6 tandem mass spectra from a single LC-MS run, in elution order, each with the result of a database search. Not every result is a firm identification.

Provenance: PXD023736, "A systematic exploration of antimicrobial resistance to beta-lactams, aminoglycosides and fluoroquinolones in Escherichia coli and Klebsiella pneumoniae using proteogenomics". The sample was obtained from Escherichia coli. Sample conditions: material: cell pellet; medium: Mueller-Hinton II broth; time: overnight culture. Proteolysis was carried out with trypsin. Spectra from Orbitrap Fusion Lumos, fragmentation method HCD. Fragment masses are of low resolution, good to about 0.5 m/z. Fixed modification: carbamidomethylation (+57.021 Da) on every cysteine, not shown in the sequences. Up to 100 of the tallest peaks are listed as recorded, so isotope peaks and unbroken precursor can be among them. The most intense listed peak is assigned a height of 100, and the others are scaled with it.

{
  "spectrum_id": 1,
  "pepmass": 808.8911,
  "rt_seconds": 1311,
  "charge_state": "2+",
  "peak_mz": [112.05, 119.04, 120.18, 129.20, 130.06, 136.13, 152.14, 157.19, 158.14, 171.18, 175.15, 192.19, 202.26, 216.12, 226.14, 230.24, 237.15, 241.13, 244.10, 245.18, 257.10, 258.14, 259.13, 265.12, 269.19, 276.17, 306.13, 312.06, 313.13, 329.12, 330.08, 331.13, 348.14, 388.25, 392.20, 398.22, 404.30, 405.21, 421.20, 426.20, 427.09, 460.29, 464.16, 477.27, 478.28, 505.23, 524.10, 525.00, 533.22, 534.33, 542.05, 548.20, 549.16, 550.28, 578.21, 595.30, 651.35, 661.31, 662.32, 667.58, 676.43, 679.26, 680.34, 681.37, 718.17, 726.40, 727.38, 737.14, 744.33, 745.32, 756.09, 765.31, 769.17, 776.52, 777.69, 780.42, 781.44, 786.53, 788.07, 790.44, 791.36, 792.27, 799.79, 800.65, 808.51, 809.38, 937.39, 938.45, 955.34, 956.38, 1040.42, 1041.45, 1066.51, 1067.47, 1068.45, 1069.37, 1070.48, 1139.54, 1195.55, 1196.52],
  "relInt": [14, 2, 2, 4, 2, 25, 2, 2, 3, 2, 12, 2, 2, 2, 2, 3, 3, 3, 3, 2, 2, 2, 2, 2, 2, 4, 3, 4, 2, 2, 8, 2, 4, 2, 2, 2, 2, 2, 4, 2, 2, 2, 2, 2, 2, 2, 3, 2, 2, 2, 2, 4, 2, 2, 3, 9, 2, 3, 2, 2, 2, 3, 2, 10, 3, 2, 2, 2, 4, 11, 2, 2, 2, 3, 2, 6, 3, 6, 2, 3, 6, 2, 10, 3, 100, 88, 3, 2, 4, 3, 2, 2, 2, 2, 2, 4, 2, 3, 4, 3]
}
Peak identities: y(1)-18 157.19 | y(1)-17 158.14 | y(1) 175.15 | a(2) 237.15 | y(2)-18 244.10 | b(2) 265.12 | b(3)-17 404.30 | b(3) 421.20 | y(4) 477.27 | b(4)-17 533.22 | y(5) 548.20 | y(5)+i 549.16 | a(5) 651.35 | y(11)^2 676.43 | b(5) 679.26 | b(5)+i 680.34 | parent-18^2 799.79 | b(7) 955.34 | b(7)+i 956.38 | y(9) 1066.51 | y(9)+i 1067.47 | b(8) 1068.45 | b(9) 1139.54 | y(10) 1195.55 | y(10)+i 1196.52
Best hit: YTREEEFIANTSR with an M+1 precursor, probability 0.98
PTMs: none
Chemical formula: C69H106N20O25
Cleavages seen: 8 of 12
Organism: Escherichia coli
Order not shown by the fragments: Y1-T2, E6-F7, N10-S12

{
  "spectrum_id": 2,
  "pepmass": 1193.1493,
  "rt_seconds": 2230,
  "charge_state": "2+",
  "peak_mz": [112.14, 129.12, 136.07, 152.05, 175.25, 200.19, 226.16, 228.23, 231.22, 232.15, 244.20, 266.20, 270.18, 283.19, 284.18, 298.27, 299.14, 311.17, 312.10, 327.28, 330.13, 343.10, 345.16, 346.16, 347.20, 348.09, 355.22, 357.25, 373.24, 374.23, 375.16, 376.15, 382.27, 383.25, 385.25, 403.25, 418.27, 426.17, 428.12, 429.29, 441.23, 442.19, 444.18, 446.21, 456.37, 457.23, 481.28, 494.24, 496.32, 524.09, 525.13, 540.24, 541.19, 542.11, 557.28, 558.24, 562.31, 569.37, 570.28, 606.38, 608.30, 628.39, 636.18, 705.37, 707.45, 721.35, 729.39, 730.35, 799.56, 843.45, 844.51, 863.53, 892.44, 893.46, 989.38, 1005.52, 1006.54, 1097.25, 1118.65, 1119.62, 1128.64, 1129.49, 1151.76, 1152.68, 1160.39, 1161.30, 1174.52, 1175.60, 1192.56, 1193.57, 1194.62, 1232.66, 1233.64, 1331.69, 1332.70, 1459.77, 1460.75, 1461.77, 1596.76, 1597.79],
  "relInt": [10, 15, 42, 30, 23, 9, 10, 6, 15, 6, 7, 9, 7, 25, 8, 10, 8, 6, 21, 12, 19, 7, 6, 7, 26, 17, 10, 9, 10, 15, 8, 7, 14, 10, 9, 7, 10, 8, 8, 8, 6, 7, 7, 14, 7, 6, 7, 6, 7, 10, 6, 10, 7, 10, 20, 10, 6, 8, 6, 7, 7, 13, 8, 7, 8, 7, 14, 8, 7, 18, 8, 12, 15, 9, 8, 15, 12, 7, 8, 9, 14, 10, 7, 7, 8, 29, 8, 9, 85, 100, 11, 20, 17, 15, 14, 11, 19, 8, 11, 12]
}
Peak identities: Imm-Y 136.07 | y(1) 175.25 | y(2)-18 270.18 | b(3)-17 330.13 | b(3) 347.20 | a(4) 418.27 | b(4)-18 428.12 | y(4)-18 442.19 | b(4) 446.21 | y(5)-17 540.24 | y(5) 557.28 | y(5)+i 558.24 | y(6) 628.39 | y(7) 729.39 | y(8) 892.44 | y(8)+i 893.46 | y(9) 1005.52 | y(9)+i 1006.54 | y(10) 1118.65 | b(10) 1152.68 | y(11) 1232.66 | y(11)+i 1233.64 | y(12) 1331.69 | y(12)+i 1332.70 | y(13) 1459.77 | y(14) 1596.76 | y(14)+i 1597.79
Best hit: M[Oxidation]AQVVDKHQVNILYTAPTAIR with an M+1 precursor, probability 0.55; M[Oxidation]AQVVDKHQVN[Deamidated]ILYTAPTAIR, probability 0.30; M[Oxidation]AQVVDKHQ[Deamidated]VNILYTAPTAIR, probability 0.10
Organism: Escherichia coli

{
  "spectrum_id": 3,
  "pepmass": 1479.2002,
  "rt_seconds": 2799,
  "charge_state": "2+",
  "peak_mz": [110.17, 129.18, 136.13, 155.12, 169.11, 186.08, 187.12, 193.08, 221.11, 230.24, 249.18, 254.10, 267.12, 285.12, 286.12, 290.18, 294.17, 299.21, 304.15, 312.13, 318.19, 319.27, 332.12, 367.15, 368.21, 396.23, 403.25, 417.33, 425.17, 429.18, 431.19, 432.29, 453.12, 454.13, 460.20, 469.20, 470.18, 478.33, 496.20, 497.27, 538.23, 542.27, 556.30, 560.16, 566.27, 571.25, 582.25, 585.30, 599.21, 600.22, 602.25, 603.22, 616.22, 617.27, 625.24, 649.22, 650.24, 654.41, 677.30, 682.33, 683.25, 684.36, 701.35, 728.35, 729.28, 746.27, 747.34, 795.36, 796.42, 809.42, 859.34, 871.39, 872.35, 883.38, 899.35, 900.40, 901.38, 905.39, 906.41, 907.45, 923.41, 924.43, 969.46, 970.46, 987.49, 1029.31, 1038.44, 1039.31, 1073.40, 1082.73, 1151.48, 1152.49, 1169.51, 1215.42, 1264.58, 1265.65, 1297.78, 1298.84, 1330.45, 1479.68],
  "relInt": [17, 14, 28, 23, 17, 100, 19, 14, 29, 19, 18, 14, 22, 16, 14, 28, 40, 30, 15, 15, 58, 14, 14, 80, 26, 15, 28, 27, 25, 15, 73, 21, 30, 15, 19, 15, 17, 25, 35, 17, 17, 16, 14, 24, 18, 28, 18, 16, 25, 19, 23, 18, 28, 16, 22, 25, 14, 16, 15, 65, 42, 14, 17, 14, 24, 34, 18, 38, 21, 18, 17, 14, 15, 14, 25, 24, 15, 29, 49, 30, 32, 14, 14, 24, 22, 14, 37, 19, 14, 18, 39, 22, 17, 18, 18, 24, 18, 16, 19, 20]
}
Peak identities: Imm-H 110.17 | y(1)-18 129.18 | Imm-Y 136.13 | b(2)-17 169.11 | b(2) 186.08 | y(2) 294.17 | b(3) 299.21 | b(4) 396.23 | a(5) 425.17 | y(3) 431.19 | y(3)+i 432.29 | b(5) 453.12 | y(4)-18 542.27 | y(4) 560.16 | b(6)-17 599.21 | b(6) 616.22 | a(7) 701.35 | b(7) or y(6)-17 729.28 | y(6) 746.27 | y(6)+i 747.34 | y(7) 859.34 | a(9) 872.35 | b(9)-17 883.38 | b(9) 900.40 | b(9)+i 901.38 | y(8)-18 969.46 | y(8)-17 970.46 | y(8) 987.49 | a(11) 1169.51 | y(10) 1215.42
Best hit: ANLPGYLGNCHSSGTVILDQLGEEHM[Oxidation]K with an M+1 precursor, probability 0.60; ANLPGYLGN[Deamidated]CHSSGTVILDQLGEEHM[Oxidation]K, probability 0.35
Organism: Escherichia coli

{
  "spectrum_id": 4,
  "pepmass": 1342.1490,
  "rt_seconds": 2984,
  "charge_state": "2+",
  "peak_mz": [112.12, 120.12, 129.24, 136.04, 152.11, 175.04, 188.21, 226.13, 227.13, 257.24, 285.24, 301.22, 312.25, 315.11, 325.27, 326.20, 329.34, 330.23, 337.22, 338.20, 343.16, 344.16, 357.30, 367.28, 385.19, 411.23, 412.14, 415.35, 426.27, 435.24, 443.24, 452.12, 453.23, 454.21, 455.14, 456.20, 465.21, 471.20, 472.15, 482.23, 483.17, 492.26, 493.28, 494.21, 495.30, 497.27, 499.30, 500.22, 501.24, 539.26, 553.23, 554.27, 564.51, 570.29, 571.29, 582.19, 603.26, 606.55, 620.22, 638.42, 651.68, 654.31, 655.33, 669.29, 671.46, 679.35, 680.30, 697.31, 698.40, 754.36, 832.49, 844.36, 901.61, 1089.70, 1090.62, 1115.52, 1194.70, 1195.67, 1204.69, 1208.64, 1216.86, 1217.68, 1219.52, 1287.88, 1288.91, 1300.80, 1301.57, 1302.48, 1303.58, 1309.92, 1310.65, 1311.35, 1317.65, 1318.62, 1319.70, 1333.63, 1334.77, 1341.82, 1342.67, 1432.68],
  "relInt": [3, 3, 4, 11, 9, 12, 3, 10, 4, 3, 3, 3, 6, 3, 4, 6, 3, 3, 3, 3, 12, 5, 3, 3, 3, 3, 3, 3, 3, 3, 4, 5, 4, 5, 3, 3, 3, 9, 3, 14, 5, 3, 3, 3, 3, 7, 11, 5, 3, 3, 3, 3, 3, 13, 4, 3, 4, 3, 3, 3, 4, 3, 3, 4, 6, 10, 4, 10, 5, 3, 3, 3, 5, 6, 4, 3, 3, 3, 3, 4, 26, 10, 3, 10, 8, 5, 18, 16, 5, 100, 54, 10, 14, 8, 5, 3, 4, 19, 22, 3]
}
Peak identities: Imm-F 120.12 | y(1) 175.04 | a(3) 315.11 | b(3)-17 326.20 | b(3) 343.16 | y(3)-17 385.19 | a(4) 443.24 | b(4)-17 454.21 | b(4) 471.20 | b(4)+i 472.15 | y(4)-17 482.23 | y(4)-17+i 483.17 | y(4) 499.30 | y(5) 570.29 | y(5)+i 571.29 | y(6)-17 654.31 | a(6) 669.29 | y(6) 671.46 | b(6)-18 679.35 | b(6) 697.31 | b(6)+i 698.40 | b(7) 844.36 | b(11) 1301.57 | b(11)+i 1302.48
Best hit: ADRQPEFTQIDVETSFM[Oxidation]TAPQVR with an M+1 precursor, probability 0.90
PTMs: oxidation on M17
Chemical formula: C115H180N32O40S
Cleavages seen: 9 of 22
Organism: Escherichia coli
Order not shown by the fragments: A1-R3, P5-E6, T8-D11, V12-M17, P20-V22

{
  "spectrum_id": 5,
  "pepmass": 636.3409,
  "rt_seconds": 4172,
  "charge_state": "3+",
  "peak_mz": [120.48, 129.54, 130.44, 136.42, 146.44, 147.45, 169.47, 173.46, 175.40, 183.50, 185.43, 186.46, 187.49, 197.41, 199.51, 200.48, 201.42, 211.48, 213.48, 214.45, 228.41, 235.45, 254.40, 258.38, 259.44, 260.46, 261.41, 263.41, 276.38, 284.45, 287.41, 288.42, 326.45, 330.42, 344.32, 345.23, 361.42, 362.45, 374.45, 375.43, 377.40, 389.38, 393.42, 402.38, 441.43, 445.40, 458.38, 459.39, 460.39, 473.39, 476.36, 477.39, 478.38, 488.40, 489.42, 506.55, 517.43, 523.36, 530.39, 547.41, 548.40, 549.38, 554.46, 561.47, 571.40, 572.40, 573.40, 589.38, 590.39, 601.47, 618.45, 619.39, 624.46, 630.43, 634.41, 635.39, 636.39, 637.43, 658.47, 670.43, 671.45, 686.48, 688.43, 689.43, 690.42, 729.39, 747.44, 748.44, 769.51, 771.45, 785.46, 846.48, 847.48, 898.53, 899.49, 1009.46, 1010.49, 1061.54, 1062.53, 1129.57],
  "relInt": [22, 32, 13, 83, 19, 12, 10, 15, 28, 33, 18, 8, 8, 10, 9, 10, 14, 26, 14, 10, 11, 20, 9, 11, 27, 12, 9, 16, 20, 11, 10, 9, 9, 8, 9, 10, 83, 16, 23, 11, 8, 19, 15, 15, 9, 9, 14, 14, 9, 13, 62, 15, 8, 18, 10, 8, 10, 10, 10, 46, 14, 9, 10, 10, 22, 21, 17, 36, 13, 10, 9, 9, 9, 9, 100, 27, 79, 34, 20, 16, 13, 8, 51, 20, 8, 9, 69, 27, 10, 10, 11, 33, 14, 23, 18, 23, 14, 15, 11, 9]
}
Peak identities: Imm-Y 136.42 | y(1) 175.40 | y(3) 361.42 | y(3)+i 362.45 | b(4)-18 or y(4)-18 458.38 | y(4) or b(4) 476.36 | y(5) 547.41 | y(5)+i 548.40 | b(5)-18 571.40 | b(5) 589.38 | b(5)+i 590.39 | b(6)-18 670.43 | b(6) 688.43 | b(6)+i 689.43 | y(7) 747.44 | y(7)+i 748.44 | b(7) 785.46 | y(8) 846.48 | y(8)+i 847.48 | b(8) 898.53 | y(9) 1009.46 | y(9)+i 1010.49 | b(9) 1061.54 | b(9)+i 1062.53
Best hit: SLM[Oxidation]QLVPIYVLSAN[Deamidated]GER, probability 0.90
PTMs: oxidation on M3 and deamidation on N14
Chemical formula: C84H139N21O27S
Mass error: +7.3 ppm
Cleavages seen: 9 of 16
Organism: Escherichia coli
Order not shown by the fragments: S1-L5, L11-S12, A13-N14, G15-E16

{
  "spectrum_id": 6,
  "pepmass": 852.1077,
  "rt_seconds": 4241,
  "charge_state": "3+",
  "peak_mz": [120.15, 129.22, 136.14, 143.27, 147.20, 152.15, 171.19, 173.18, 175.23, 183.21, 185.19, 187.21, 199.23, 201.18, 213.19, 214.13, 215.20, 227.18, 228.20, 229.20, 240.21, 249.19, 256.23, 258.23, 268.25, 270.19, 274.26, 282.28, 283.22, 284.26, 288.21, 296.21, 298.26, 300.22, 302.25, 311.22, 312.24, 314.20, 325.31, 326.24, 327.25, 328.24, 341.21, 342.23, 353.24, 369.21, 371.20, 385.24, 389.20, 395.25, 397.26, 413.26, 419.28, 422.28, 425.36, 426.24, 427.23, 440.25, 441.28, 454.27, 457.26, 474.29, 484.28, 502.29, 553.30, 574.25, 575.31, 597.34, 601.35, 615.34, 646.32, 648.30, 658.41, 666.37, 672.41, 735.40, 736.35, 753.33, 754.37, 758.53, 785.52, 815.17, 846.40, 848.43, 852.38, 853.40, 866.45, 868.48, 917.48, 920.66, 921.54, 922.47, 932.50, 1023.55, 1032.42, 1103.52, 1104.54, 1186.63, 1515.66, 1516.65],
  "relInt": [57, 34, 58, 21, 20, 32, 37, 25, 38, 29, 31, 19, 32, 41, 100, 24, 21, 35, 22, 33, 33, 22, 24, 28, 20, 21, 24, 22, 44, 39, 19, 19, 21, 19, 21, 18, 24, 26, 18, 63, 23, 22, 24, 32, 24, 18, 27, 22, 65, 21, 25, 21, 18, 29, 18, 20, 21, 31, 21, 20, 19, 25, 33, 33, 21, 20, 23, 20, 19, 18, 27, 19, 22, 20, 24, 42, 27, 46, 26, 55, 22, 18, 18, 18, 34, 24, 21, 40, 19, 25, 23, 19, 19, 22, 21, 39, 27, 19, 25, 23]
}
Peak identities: y(1)-18 129.22 | y(1) 147.20 | b(2) 175.23 | b(3)-18 256.23 | b(3) 274.26 | y(4)^2 288.21 | b(4)-18 371.20 | b(4) 389.20 | y(3)-17 457.26 | y(3) 474.29 | b(5)-18 484.28 | b(5) 502.29 | y(4) 575.31 | b(6)-18 597.34 | b(6) 615.34 | y(5) 646.32 | y(14)^2 758.53 | y(15)^2 815.17 | y(8) 917.48 | y(9) 1032.42 | y(10) 1103.52 | y(10)+i 1104.54 | y(14) 1515.66 | y(14)+i 1516.65
Best hit: SSVDILVPDLPESVADATVATW[Trp->Kynurenin]HK, probability 0.85
PTMs: oxidation to kynurenine on W22
Chemical formula: C113H180N28O39
Mass error: +2.0 ppm
Cleavages seen: 14 of 23
Organism: Escherichia coli
Order not shown by the fragments: V7-D9, P11-V14, A17-V19, W22-H23